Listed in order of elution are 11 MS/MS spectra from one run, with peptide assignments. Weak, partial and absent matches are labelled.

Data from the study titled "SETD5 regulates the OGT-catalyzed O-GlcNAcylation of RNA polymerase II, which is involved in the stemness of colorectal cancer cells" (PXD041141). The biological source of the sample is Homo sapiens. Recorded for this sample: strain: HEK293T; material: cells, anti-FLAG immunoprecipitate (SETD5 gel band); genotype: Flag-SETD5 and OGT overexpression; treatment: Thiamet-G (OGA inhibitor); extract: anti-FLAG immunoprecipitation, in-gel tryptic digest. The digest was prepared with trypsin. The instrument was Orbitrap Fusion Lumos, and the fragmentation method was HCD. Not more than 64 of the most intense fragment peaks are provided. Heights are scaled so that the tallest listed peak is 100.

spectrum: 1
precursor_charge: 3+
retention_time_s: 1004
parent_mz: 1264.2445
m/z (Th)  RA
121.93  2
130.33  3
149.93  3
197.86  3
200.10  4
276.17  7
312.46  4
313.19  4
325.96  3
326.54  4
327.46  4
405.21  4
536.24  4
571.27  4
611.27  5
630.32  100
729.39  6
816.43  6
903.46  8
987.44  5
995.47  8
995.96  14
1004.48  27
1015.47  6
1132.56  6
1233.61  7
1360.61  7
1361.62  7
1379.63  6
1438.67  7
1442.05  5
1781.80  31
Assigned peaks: -
Peptide: unknown

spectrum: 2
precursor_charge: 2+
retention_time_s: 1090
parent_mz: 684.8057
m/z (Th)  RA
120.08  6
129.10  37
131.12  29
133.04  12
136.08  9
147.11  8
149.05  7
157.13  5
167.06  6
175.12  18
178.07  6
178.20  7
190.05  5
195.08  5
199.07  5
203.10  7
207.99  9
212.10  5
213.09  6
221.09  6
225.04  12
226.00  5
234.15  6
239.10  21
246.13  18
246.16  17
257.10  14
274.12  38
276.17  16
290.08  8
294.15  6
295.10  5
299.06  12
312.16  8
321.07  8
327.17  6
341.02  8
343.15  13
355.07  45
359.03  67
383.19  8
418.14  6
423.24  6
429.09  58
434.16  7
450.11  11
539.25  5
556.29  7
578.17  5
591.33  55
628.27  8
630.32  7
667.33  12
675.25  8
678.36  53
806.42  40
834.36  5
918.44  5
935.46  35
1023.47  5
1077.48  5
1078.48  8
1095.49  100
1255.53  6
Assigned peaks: y1 +R at 175.12, y2 +T at 276.17, y3 +F at 423.24, y5 +PA at 591.33, y6 +S at 678.36, y7 +Q at 806.42, y8 +E at 935.46, y9 +C[Carbamidomethyl] at 1095.49, y10 +C[Carbamidomethyl] at 1255.53, y10++ at 628.27, b2 +LC[Carbamidomethyl] at 274.12, b3 +C[Carbamidomethyl] at 434.16, y8-NH3 at 918.44, y9-H2O at 1077.48, y9-NH3 at 1078.48, y9-H2O++ at 539.25, a2 at 246.13, internal C[Carbamidomethyl]E at 290.08, internal C[Carbamidomethyl]C[Carbamidomethyl] at 321.07, internal C[Carbamidomethyl]EQ at 418.14, internal C[Carbamidomethyl]C[Carbamidomethyl]E at 450.11, internal C[Carbamidomethyl]C[Carbamidomethyl]EQ at 578.17, imm(F) at 120.08, imm(C(cam)) at 133.04
Peptide: LC[Carbamidomethyl]C[Carbamidomethyl]EQSPAFTR
Probability: 0.99
Modified residues: carbamidomethylation on C2 and carbamidomethylation on C3
Calculated mass: 1367.5962 Da
Share of listed intensity explained: 48%
Organism: Homo sapiens
Order not fixed by the main ion series: P7-A8

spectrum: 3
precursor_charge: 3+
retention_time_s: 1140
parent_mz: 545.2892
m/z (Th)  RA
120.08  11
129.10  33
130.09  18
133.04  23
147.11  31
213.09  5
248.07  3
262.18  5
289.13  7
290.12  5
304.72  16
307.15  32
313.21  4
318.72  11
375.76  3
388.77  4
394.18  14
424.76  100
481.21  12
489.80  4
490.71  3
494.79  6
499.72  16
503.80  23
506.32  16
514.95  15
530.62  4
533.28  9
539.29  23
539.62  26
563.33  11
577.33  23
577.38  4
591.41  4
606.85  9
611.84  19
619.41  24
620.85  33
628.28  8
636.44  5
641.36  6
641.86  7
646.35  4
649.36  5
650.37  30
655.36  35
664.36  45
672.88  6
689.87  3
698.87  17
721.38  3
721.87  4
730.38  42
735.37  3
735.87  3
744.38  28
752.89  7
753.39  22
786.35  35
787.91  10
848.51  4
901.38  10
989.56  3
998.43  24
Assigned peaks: y1 +K at 147.11, y2 +C[Carbamidomethyl] at 307.15, y3 +S at 394.18, y4 +S at 481.21, y5 +F at 628.28, y7 +GT at 786.35, y8 +D at 901.38, y9 +P at 998.43, y9++ at 499.72, b2 +RR at 313.21, b4++ +PL at 262.18, b5 +L at 636.44, b5++ at 318.72, b7 +PD at 848.51, b7++ at 424.76, b9++ +GT at 503.80, b10++ +F at 577.33, b11++ +S at 620.85, b12++ +S at 664.36, b13++ +C[Carbamidomethyl] at 744.38, y1-H2O at 129.10, y1-NH3 at 130.09, y2-H2O at 289.13, y2-NH3 at 290.12, y9-H2O++ at 490.71, y13-H2O++ at 730.38, b4-NH3 at 506.32, b5-NH3 at 619.41, b9-NH3 at 989.56, b9-H2O++ at 494.79, b11-H2O++ at 611.84, b12-H2O++ at 655.36, b13-H2O++ at 735.37, b13-NH3++ at 735.87, precursor-H2O+++ at 539.29, precursor-NH3+++ at 539.62, internal PD at 213.09, internal SC[Carbamidomethyl] at 248.07, imm(F) at 120.08, imm(C(cam)) at 133.04
Peptide: RRPLLPDGTFSSC[Carbamidomethyl]K
Probability: 0.99
Modified residues: carbamidomethylation on C13
Calculated mass: 1632.8406 Da
Share of listed intensity explained: 79%
Organism: Homo sapiens
Order not fixed by the main ion series: P3-L4, G8-T9

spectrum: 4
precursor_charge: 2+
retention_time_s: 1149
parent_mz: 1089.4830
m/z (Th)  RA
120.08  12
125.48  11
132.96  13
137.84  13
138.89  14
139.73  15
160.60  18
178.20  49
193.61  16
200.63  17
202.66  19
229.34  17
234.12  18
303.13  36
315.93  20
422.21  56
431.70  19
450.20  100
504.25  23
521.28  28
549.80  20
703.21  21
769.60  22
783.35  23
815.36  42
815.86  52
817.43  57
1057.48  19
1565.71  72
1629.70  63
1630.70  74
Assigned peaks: y3 +QM[Oxidation]K at 422.21, y14 at 1629.70, y14++ at 815.36, b3 +TSN at 303.13, b4 +F at 450.20, y14-CH4SO at 1565.71, y14-CH4SO++ at 783.35, imm(F) at 120.08, y14++ M+1 at 815.86, y14 M+1 at 1630.70
Peptide: TSNFVPSSANM[Oxidation]QYQGQQM[Oxidation]K
Probability: 0.60

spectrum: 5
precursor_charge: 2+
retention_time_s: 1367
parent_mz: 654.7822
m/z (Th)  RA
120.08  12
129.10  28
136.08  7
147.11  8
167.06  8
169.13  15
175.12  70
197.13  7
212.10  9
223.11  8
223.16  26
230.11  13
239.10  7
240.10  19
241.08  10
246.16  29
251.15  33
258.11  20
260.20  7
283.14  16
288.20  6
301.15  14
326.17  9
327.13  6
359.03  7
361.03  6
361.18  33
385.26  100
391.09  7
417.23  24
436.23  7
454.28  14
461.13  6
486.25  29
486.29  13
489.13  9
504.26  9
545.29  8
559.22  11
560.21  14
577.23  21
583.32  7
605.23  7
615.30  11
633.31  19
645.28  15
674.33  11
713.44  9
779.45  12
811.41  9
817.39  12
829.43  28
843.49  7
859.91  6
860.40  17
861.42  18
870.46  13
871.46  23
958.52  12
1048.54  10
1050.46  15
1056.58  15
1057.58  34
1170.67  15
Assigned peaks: -
Peptide: unassigned

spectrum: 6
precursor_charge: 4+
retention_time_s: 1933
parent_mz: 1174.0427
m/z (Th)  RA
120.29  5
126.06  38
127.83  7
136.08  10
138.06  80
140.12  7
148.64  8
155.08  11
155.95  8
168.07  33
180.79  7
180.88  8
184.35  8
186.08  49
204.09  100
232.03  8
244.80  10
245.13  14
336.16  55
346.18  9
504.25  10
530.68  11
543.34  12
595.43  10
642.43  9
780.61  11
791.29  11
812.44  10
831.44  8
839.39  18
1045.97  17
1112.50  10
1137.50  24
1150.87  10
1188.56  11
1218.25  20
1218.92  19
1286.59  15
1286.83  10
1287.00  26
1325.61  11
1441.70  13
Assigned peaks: -
Peptide: not identified

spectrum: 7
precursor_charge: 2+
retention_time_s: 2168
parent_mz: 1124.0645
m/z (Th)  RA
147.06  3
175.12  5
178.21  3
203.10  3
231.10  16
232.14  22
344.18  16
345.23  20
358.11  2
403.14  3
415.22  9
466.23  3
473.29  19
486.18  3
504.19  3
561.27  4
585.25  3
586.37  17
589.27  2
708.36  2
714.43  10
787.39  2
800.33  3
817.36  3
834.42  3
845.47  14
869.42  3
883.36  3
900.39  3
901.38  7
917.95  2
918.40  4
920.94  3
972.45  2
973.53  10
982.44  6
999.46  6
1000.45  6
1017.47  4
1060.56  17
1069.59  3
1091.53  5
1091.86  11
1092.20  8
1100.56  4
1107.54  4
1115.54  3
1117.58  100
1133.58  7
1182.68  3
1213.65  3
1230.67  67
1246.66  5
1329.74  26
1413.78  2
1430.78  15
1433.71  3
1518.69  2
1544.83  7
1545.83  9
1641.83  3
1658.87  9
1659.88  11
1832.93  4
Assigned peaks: -
Peptide: no confident match
A peptide near this m/z would explain some peaks: TELAC[Carbamidomethyl]NNTVIGSQM[Oxidation]QLQLGR [z=2] - y1 at 175.12, b2 at 231.10, y2 at 232.14, b3 at 344.18, y3 at 345.23, b4 at 415.22, y4 at 473.29, y5 at 586.37, y6 at 714.43, y10 at 1133.58, y11 at 1246.66

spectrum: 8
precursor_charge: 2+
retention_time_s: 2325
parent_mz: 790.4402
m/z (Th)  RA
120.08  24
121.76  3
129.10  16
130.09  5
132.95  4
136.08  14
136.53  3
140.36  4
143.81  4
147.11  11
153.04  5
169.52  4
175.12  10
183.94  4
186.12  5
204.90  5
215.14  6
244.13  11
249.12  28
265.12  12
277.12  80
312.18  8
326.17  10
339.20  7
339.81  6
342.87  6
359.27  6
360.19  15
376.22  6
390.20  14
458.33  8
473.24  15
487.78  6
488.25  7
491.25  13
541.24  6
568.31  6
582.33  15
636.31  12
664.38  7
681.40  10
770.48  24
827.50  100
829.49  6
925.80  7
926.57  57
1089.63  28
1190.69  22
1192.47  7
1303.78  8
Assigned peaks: y1 +K at 147.11, y3 +IV at 359.27, y4 +V at 458.33, y7 +PSQ at 770.48, y8 +G at 827.50, y9 +V at 926.57, y10 +Y at 1089.63, y11 +T at 1190.69, y12 +L at 1303.78, b2 +FE at 277.12, b3 +L at 390.20, b4 +T at 491.25, y1-H2O at 129.10, y1-NH3 at 130.09, b4-H2O at 473.24, b5-H2O at 636.31, a2 at 249.12, internal LT at 215.14, internal TY at 265.12, imm(F) at 120.08, imm(Y) at 136.08
Peptide: FELTYVGPSQVIVK
Probability: 0.99
Modified residues: none
Calculated mass: 1578.8657 Da
Share of listed intensity explained: 72%
Organism: Homo sapiens
Order not fixed by the main ion series: F1-E2, P8-Q10, I12-V13

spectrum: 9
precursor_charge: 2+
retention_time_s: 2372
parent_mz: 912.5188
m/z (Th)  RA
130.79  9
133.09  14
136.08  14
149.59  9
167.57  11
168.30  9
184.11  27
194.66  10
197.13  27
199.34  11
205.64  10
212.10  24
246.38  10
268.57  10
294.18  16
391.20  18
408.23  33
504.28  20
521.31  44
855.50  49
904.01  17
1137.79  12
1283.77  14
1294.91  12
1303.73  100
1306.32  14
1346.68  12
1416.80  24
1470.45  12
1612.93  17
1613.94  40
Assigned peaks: y11 at 1303.73, y12 +I at 1416.80, y14 +PV at 1612.93, y15++ +P at 855.50, b2 +NP at 212.10, b4 +PV at 408.23, b5 +I at 521.31, b4-NH3 at 391.20, b5-NH3 at 504.28, a2 at 184.11, precursor-NH3++ at 904.01, internal PV at 197.13, internal PPV at 294.18, imm(Y) at 136.08
Peptide: NPPVIPVLQEIYKGEK
Probability: 0.90
Modified residues: none
Calculated mass: 1823.0193 Da
Share of listed intensity explained: 66%
Organism: Homo sapiens
Order not fixed by the main ion series: P3-V4, P6-K16

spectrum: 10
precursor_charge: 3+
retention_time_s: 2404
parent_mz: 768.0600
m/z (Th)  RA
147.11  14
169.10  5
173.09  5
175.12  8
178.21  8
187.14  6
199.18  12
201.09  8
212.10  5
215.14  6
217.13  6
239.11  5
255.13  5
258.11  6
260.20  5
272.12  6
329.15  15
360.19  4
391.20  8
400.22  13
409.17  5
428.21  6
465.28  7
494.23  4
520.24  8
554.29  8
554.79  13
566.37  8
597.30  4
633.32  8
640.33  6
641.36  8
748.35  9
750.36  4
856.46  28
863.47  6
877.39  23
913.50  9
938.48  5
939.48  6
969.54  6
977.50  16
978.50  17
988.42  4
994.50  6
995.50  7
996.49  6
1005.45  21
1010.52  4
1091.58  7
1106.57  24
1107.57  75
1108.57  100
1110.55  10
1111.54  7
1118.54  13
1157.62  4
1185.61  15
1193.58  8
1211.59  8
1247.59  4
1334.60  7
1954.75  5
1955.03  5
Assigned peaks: -
Peptide: unknown

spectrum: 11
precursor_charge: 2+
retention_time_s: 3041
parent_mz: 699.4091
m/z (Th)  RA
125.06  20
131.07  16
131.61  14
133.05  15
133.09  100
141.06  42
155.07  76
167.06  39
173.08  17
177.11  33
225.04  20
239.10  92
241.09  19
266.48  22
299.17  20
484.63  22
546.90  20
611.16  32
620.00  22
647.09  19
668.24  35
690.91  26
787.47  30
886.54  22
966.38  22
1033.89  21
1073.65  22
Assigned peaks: y7 at 787.47, y8 +V at 886.54, b3 +QGL at 299.17
Peptide: QGLVNVALDILSR
Probability: 0.70